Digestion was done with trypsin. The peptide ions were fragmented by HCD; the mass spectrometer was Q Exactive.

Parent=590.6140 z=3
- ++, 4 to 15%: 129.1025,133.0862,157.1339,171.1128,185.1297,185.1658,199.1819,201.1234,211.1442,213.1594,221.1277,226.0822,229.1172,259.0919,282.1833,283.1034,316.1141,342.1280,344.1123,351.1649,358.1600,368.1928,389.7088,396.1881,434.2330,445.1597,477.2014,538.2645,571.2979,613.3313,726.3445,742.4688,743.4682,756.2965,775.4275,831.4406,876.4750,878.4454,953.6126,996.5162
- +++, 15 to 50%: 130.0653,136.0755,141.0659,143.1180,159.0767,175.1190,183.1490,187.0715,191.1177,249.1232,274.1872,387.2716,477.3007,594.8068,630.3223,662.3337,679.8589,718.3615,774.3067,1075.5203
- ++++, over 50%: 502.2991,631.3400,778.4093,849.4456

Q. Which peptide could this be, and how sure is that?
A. GEEELDTFAFEDLVR (99%)

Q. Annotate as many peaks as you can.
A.
| m/z | ion |
|---|---|
| 159.08 | a2 |
| 175.12 | y1 |
| 185.17 | internal LV-CO |
| 187.07 | b2 |
| 201.12 | internal LD-CO |
| 213.16 | internal LV |
| 221.13 | internal TF-CO |
| 229.12 | internal LD |
| 249.12 | internal TF |
| 259.09 | internal EE |
| 274.19 | y2 |
| 316.11 | b3 |
| 358.16 | internal ELD |
| 387.27 | y3 |
| 389.71 | y6^2+ |
| 445.16 | b4 |
| 502.30 | y4 |
| 613.33 | y5-H2O |
| 631.34 | y5 |
| 778.41 | y6 |
| 831.44 | y7-H2O |
| 849.45 | y7 |
| 996.52 | y8 |

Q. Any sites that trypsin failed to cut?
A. It has none.

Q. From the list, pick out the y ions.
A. y1, y2, y3, y4, y5, y6, y7 and y8.

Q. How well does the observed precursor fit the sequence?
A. Expected m/z 590.6125; deviation +2.6 ppm.

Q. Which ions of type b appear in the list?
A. b2, b3 and b4.